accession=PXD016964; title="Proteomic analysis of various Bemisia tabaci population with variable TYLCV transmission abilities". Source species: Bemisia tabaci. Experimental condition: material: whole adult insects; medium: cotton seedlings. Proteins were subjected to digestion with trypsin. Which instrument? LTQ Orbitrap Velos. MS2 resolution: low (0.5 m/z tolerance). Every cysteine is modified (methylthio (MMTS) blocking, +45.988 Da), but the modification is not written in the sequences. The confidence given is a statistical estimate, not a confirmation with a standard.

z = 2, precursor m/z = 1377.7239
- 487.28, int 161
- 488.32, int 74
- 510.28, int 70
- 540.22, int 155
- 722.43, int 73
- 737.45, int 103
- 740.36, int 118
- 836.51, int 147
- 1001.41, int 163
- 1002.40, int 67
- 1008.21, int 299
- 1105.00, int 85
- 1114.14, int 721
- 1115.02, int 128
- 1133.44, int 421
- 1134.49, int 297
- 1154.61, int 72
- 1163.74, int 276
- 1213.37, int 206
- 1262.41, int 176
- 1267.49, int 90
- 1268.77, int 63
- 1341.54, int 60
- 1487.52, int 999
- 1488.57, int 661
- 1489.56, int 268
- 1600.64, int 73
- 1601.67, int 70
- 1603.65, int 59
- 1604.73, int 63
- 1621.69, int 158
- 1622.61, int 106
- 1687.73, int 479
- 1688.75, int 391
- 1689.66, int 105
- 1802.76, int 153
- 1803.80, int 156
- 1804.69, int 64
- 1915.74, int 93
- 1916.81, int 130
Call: SLEVVPDVIDSLPKEPAEVSYPSGVK
Reliability: 0.99
Chemical formula: C124H200N28O42
Monoisotopic mass: 2753.4375 Da
Mass error: -1.5 ppm
Matched intensity: 85%
Bonds covered: 14 of 25
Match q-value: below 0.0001
Peak annotations:
- y5, 487.28
- b5-H2O, 510.28
- b7-H2O, 722.43
- y7, 737.45
- b7, 740.36
- y8, 836.51
- y19(2+), 1008.21
- y21-H2O(2+), 1105.00
- y21(2+), 1114.14
- y11, 1133.44
- y11 13C, 1134.49
- y22(2+), 1163.74
- y23(2+), 1213.37
- y12, 1262.41
- b12, 1267.49
- y24-H2O(2+), 1268.77
- y14, 1487.52
- y14 13C, 1488.57
- y15, 1600.64
- y15 13C, 1601.67
- b15-H2O, 1603.65
- b15, 1621.69
- b15 13C, 1622.61
- y16, 1687.73
- y16 13C, 1688.75
- y17, 1802.76
- y17 13C, 1803.80
- y18, 1915.74
- y18 13C, 1916.81